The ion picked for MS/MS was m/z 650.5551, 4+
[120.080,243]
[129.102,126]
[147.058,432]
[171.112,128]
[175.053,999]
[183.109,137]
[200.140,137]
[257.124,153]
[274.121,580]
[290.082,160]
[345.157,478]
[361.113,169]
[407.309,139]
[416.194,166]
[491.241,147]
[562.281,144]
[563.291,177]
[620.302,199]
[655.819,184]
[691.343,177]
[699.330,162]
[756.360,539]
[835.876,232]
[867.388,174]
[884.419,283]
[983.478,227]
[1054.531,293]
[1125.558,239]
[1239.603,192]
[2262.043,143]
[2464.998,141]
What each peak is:
491.241,y4
562.281,y5
699.330,y6
756.360,y7
884.419,y8
983.478,y9
1054.531,y10
1125.558,y11
563.291,y11^2+
1239.603,y12
620.302,y12^2+
655.819,y13^2+
691.343,y14^2+
835.876,y16^2+
175.053,b1
274.121,b2
345.157,b3
416.194,b4
129.102,y1-H2O
867.388,y8-NH3
147.058,a1
171.112,internal VA
257.124,internal AAN
290.082,internal C(+57.02)E
361.113,internal C(+57.02)EA
Interpretation: (+43.01)-MVAAATNNLC(+57.02)EAANAAVQGHASQEK
Match probability: 0.90
Mods: carbamylation on the N-terminus and carbamidomethylation on C10
Theoretical neutral mass: 2598.1915 Da
Error: -0.1 ppm
Bonds covered: 16 of 24
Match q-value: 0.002
From protein: Talin-1 (TLN1, Q9Y490)
Location: 2399-2423
Precursor neutral mass: 2598.191 Da
Order not fixed by the main ion series: A5-L9, C10-E11, S22-K25

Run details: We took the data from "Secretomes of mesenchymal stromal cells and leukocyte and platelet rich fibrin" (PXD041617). Biological source: Homo sapiens. Conditions of this sample: material: L-PRF conditioned medium; extract: conditioned medium, 3 kDa ultrafiltration. The digesting enzyme was trypsin. MS2 spectra: HCD, acquired on LTQ Orbitrap Elite.